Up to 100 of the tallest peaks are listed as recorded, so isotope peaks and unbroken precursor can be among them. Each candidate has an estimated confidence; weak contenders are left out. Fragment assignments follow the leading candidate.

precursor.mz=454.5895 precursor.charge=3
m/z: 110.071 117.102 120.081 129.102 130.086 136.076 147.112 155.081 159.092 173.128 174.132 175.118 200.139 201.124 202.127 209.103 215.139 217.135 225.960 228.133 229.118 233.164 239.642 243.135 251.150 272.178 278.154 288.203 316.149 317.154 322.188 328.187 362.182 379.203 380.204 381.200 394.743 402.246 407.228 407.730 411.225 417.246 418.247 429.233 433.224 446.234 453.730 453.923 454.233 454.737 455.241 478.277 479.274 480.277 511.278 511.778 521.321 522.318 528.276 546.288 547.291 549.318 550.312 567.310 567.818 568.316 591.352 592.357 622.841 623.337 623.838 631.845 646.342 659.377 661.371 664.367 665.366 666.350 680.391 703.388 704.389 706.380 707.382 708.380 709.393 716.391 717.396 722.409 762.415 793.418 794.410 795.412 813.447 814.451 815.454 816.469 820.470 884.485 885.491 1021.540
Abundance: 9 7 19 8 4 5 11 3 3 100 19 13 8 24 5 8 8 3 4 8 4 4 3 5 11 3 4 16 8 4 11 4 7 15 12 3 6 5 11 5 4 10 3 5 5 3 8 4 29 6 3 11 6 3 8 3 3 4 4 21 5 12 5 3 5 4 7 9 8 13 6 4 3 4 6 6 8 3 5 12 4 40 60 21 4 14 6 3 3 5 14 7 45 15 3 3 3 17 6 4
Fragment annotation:
y1 +R 175.118
y2 +L 288.203
y3 +E 417.246
y4 +E 546.288
y5 +L 659.377
y6 +G 716.391
y7 +P 813.447
y7^2 407.228
y8 +A 884.485
y9 +H 1021.540
y9^2 511.278
y10^2 +L 567.818
y11^2 +Q 631.845
b2 +VQ 228.133
b4 +LH 478.277
b4^2 239.642
b5 +A 549.318
b7 +PG 703.388
b8 +L 816.469
y4-18 528.276
y11-18^2 622.841
y11-17^2 623.337
a2 200.139
a5 521.321
int. LHA 322.188
Imm-H 110.071
y7^2 iso1 407.730
y3 iso1 418.247
y9^2 iso1 511.778
y4 iso1 547.291
y10^2 iso1 568.316
y11-17^2 iso1 623.838
b7 iso1 704.389
y6 iso1 717.396
y7 iso1 814.451
y7 iso2 815.454
y8 iso1 885.491
Assignment: VQLHAPGLEELR (very strong)
Monoisotopic mass: 1360.7463 Da
Matched intensity: 35%
Cleavages seen: 11 of 11
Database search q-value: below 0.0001
Stretches of unproven order: none
Probably co-isolated: SLDLVTMK (2+, m/z 453.75): y1 147.112, b2 201.124, y2 278.154, b3 316.149, y3 379.203, b4 429.233, y5 591.352, y6 706.380

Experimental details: In terms of species, the sample is from Scophthalmus maximus. The sample: material: liver lipid droplets; time: 48 hours post-injection; treatment: PBS injection (control). Protease used: trypsin. Run on Q Exactive HF, fragmented with HCD.